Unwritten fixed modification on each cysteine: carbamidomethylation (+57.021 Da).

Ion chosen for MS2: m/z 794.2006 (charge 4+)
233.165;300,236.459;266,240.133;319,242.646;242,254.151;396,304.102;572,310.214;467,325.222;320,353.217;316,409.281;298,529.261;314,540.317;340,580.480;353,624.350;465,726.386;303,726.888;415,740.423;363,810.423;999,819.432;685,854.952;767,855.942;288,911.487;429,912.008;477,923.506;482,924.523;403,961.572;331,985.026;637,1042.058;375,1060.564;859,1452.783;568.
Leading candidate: VGPVPVLVMSLLFIASVFMLHIWGKYTR (prob. 90%)
Modified residues: none
Chemical formula: C154H241N35O33S2
Precursor error: +1.1 ppm
Intensity explained: 64%
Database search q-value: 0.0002
Source protein: Protein transport protein Sec61 subunit beta (SEC61B, P60468)
Position in protein: 68-95
Taxon: Homo sapiens
Measured neutral mass: 3172.773 Da
Order taken from the database: V1-P3, P5-L12, S16-V17, F18-L20, G24-R28
Peak identities:
- b3, 254.15
- internal-PVL, 310.21
- a4, 325.22
- b4, 353.22
- internal-VPVL, 409.28
- internal-FMLH, 529.26
- internal-PVLVM, 540.32
- y5, 624.35
- y11^2+, 726.39
- y11^2+ M+1, 726.89
- y6, 810.42
- y13^2+, 819.43
- y14^2+, 854.95
- y15^2+, 911.49
- y7, 923.51
- y16^2+, 985.03
- y8, 1060.56

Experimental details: The biological source of the sample is Homo sapiens. Sample details: strain: SGBS; material: differentiating adipocytes (cells); treatment: adipogenic differentiation; extract: acetyl-lysine immunoaffinity enriched peptides. The sample was digested using trypsin. Tandem mass spectra were obtained on Q Exactive HF.